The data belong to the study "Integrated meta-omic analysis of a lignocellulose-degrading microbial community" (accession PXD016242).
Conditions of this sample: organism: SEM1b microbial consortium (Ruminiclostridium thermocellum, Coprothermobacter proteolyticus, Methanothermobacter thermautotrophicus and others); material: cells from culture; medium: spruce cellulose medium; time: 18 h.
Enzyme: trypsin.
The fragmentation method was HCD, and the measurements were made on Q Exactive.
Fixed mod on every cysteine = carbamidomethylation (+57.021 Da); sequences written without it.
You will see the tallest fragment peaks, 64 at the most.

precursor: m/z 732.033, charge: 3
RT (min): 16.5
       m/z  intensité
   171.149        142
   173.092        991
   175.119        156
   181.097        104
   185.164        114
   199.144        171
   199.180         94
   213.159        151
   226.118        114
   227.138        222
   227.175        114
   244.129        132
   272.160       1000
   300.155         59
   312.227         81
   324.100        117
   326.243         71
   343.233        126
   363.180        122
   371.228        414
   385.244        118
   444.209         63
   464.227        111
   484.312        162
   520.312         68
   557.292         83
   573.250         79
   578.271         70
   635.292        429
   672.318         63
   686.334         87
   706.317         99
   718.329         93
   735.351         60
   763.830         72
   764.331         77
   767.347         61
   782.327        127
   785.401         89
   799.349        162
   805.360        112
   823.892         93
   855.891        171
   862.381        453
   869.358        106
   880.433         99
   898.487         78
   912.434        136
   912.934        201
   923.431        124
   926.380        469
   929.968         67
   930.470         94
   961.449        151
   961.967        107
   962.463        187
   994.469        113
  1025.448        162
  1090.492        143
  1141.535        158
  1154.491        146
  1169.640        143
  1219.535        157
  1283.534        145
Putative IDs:
#1 TAVVILADKEEVGSM(ox)GNTGMR (prob. 0.99)
Molecular formula: C90H156N26O33S2
Theoretical neutral mass: 2193.0770 Da
Explained intensity: 84%
Protein: M18 family aminopeptidase (lap, B5Y7J5)
Location: 279-299
Precursor neutral mass: 2193.077 Da
Order taken from the database: T1-A2, G19-M20
Peak labels: 171.15 internal-VV-CO, 173.09 b2, 175.12 y1, 185.16 internal-VI-CO, 199.14 internal-VV, 199.18 internal-IL-CO, 213.16 internal-VI, 227.18 internal-IL, 244.13 internal-DK, 272.16 b3, 300.16 internal-LAD, 312.23 internal-VVI, 326.24 internal-VIL, 343.23 a4, 363.18 y3, 371.23 b4, 444.21 internal-ADKE, 464.23 y4, 484.31 b5, 578.27 y5, 635.29 y6, 706.32 y13²⁺, 718.33 y7-CH4SO, 763.83 y14²⁺, 764.33 y14²⁺ M+1, 767.35 y15-CH4SO²⁺, 782.33 y7, 799.35 y15²⁺, 805.36 y8-CH4SO, 823.89 y16-CH4SO²⁺, 855.89 y16²⁺, 862.38 y9-CH4SO, 869.36 y8, 880.43 y17-CH4SO²⁺, 912.43 y17²⁺, 912.93 y17²⁺ M+1, 926.38 y9, 929.97 y18-CH4SO²⁺, 930.47 y18-CH4SO²⁺ M+1, 961.45 y10-CH4SO, 961.97 y18²⁺, 962.46 y18²⁺ M+1, 1025.45 y10, 1090.49 y11-CH4SO, 1154.49 y11, 1169.64 b11, 1219.54 y12-CH4SO, 1283.53 y12